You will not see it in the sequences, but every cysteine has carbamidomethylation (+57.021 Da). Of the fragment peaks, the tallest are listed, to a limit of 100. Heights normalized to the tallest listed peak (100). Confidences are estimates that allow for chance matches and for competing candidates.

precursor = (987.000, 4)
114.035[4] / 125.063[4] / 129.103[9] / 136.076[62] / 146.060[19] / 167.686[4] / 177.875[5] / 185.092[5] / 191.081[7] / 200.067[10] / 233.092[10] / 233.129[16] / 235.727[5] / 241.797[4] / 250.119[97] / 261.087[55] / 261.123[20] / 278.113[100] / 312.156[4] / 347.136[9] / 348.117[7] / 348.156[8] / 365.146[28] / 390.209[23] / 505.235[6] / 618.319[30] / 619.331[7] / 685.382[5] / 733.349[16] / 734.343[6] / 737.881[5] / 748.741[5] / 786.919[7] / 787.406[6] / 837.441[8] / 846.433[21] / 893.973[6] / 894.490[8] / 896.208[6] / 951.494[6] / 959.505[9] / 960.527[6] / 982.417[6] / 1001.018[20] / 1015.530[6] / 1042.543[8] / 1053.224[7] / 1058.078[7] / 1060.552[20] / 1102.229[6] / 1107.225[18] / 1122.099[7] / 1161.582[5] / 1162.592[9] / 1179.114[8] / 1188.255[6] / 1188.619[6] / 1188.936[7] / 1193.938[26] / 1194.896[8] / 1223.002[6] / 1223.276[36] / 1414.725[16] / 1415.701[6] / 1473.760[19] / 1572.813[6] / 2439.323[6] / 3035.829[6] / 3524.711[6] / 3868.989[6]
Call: NYSPYYNTIDDLKDQIVDLTVGNNKTLLDIDNTR selected as M+1 (fairly high)
Modified residues: none
Protein match: Keratin, type I cytoskeletal 9 (KRT9, P35527)
Protein positions: 200-233
Taxon: Homo sapiens
Precursor neutral mass: 3943.971 Da (M+1 peak)
Labelled peaks: 390.209: y3, 505.235: y4, 618.319: y5, 733.349: y6, 846.433: y7, 959.505: y8, 1060.552: y9, 1473.760: y13, 1572.813: y14, 786.919: y14++, 837.441: y15++, 893.973: y16++, 951.494: y17++, 1001.018: y18++, 1179.114: y21++, 1414.725: y25++, 1107.225: y29+++, 1161.582: y30+++, 1193.938: y31+++, 278.113: b2, 365.146: b3, 1042.543: y9-H2O, 261.087: b2-NH3, 347.136: b3-H2O, 348.117: b3-NH3, 250.119: a2, 185.092: int SP, 233.129: int PY-CO, 261.123: int PY, 348.156: int YSP, 136.076: Y immonium

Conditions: Organism(s): Homo sapiens. Sample details: material: peripheral blood mononuclear cells; treatment: inflammatory stimulation plus dexamethasone; extract: cytoplasmic proteins. Protease for the digest: trypsin. The technique used to fragment the peptides was HCD.